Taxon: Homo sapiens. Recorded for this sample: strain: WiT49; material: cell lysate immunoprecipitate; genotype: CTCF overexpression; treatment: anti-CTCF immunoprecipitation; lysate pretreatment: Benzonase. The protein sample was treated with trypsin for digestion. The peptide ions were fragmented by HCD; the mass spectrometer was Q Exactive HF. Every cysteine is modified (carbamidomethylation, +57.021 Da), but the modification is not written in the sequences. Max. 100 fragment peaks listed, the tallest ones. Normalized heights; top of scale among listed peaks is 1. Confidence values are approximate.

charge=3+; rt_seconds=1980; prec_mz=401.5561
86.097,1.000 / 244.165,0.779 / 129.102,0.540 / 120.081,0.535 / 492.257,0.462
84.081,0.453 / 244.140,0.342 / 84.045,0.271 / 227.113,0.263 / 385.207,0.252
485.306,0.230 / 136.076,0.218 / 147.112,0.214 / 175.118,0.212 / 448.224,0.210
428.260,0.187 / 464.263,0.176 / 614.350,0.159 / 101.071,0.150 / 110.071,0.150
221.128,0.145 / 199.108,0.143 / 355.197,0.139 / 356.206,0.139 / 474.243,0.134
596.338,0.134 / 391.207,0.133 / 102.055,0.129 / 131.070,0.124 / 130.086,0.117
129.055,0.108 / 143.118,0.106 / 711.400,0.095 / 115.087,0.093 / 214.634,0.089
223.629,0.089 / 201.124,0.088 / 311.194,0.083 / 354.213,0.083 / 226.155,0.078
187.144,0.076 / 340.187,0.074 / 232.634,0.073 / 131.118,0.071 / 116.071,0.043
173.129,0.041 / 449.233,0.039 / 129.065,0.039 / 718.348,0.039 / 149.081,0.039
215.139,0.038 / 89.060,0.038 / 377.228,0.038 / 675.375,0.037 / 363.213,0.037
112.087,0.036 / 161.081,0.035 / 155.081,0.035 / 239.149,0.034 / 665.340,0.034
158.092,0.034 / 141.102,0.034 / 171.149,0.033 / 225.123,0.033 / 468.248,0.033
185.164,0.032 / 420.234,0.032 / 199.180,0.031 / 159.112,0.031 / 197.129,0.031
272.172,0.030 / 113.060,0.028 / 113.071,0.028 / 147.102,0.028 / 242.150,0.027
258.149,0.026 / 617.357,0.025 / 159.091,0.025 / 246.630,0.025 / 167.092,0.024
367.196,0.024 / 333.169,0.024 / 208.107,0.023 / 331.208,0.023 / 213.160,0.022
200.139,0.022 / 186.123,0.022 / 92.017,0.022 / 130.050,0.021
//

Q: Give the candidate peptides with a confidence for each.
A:
* SRFTPELQPK | 0.99

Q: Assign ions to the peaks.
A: 147.112 = y1 | 244.165 = y2 | 485.306 = y4 | 614.350 = y5 | 711.400 = y6 | 356.206 = y6^2 | 244.140 = b2 | 391.207 = b3 | 492.257 = b4 | 246.630 = b4^2 | 718.348 = b6 | 129.102 = y1-H2O | 130.086 = y1-NH3 | 226.155 = y2-H2O | 354.213 = y3-H2O | 355.197 = y3-NH3 | 596.338 = y5-H2O | 227.113 = b2-NH3 | 474.243 = b4-H2O | 363.213 = a3 | 464.263 = a4 | 199.108 = int TP | 242.150 = int LQ | 340.187 = int PEL | 468.248 = int PELQ | 84.045 = imm E-H2O | 84.081 = imm K-NH3 | 86.097 = imm L/I | 101.071 = imm Q | 102.055 = imm E | 112.087 = imm R-NH3 | 120.081 = imm F